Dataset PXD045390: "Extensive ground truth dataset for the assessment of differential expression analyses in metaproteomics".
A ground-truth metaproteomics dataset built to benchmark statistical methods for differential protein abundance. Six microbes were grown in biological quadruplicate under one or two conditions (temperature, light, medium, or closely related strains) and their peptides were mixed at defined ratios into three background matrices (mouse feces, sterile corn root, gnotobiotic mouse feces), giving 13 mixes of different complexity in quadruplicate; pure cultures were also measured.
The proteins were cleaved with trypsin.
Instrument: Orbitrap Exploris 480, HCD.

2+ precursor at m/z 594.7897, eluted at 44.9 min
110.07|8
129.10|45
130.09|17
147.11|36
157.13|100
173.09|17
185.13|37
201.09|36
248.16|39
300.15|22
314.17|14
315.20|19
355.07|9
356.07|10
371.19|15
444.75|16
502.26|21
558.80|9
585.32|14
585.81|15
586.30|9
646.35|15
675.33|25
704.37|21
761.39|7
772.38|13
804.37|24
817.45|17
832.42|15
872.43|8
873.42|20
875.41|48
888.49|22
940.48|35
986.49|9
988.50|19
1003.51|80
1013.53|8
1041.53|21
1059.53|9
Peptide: AEIAEGEVGGEK [90%]
Chemical formula: C49H81N13O21
Monoisotopic mass: 1187.5670 Da
Intensity explained: 32%
Labelled peaks:
| m/z | ion |
|---|---|
| 129.10 | y1-H2O |
| 130.09 | y1-NH3 |
| 147.11 | y1 |
| 173.09 | a2 |
| 201.09 | b2 |
| 314.17 | b3 |
| 371.19 | internal IAEG |
| 675.33 | y7 |
| 804.37 | y8 |
| 875.41 | y9 |
| 988.50 | y10 |